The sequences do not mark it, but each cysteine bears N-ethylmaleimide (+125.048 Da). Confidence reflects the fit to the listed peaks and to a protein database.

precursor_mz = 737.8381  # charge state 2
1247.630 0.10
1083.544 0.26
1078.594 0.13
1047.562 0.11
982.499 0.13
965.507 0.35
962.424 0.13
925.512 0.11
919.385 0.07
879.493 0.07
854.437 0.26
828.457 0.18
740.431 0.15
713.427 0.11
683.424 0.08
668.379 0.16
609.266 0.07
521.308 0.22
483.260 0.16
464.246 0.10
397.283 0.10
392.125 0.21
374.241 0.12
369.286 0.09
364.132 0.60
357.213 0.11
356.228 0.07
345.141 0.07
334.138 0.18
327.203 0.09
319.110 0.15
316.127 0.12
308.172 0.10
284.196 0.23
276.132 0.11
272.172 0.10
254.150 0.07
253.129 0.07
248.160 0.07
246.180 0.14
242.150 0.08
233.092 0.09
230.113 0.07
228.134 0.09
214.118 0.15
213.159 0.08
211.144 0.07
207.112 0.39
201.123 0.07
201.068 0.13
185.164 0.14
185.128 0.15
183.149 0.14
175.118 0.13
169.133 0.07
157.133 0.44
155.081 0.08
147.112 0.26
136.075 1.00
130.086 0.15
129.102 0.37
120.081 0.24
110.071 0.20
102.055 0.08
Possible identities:
  YCTQDAFFQVK (99%)
PTMs: only the fixed ones
Calculated monoisotopic mass: 1473.6599 Da
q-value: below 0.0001
Source protein: Delta(3,5)-Delta(2,4)-dienoyl-CoA isomerase, mitochondrial (Ech1, Q62651)
Protein's organism: Rattus norvegicus
Stretches of unproven order: Y1-C2, D5-A6
Fragment assignments:
imm F: 120.08
y1-H2O: 129.10
y1-NH3: 130.09
imm Y: 136.08
y1: 147.11
y2: 246.18
int. DAF: 334.14
int. TQD: 345.14
y3-H2O: 356.23
y3-NH3: 357.21
a2: 364.13
y3: 374.24
b2: 392.13
y4: 521.31
y5: 668.38
y7: 854.44
y8: 982.50
y9: 1083.54

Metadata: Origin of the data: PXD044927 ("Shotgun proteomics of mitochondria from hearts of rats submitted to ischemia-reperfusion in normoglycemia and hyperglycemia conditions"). The sample was obtained from Rattus norvegicus. For digestion, trypsin was used. Measured on Q Exactive HF.